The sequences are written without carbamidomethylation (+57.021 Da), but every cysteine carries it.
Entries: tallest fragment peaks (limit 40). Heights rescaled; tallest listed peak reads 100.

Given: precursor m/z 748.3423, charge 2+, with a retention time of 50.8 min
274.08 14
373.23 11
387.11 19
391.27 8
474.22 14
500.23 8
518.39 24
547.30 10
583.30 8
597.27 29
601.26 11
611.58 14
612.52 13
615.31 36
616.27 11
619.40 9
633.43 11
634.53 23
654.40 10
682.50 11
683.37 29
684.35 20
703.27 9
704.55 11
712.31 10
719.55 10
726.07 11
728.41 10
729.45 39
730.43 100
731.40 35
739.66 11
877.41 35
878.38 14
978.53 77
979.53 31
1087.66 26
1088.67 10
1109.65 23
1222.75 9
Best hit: LGDTMTENCTVVR
Certainty: firm, 99%
Modifications: only the fixed ones
Molecular formula: C59H102N18O23S2
Monoisotopic mass: 1494.6807 Da
Mass error: -7.1 ppm
Bond coverage: 7 of 12
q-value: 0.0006
Species: Myxococcus xanthus
Observed mass: 1494.670 Da
Fragment annotation: 274.08 y_2 +VR | 373.23 y_3 +V | 474.22 y_4 +T | 634.53 y_5 +C | 877.41 y_7 +EN | 978.53 y_8 +T | 1109.65 y_9 +M | 387.11 b_4 | 518.39 b_5 +M | 619.40 b_6 +T | 1222.75 b_11 | 654.40 y_11-H2O++ | 500.23 b_5-H2O | 601.26 b_6-H2O | 730.43 b_7-H2O or y_6-H2O | 739.66 p-H2O++ | 878.38 y_7 13C | 979.53 y_8 13C

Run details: The biological source of the sample is Myxococcus xanthus DK 1622. Proteomics of Myxococcus xanthus colony boundaries formed between wild-type DK1622 and the incompatible immunity mutant ΔMXAN_0049 on agar plates. Cells from the boundary zone are compared with cells from non-boundary interaction zones (DK1622 against DK1622 and ΔMXAN_0049 against ΔMXAN_0049), with three biological replicates each. Colony cells at interaction zone scraped from CTT agar, sonicated in PBS, reduced/alkylated, filter desalted, trypsin in-solution digest, ZipTip C18; nano-LC C18 (Reprosil) 120 min gradient, LTQ Orbitrap Velos Pro, DDA top10 CID. Recorded for this sample: strain: DK1622; material: colony cells from interaction zone; medium: CTT agar (1.5%); pairing: wild type with wild type (non-boundary); genotype: wild type. Digestion: trypsin. The spectra come from LTQ Orbitrap Velos, and fragmentation was by CID. Fragment masses are of low resolution, good to about 0.5 m/z.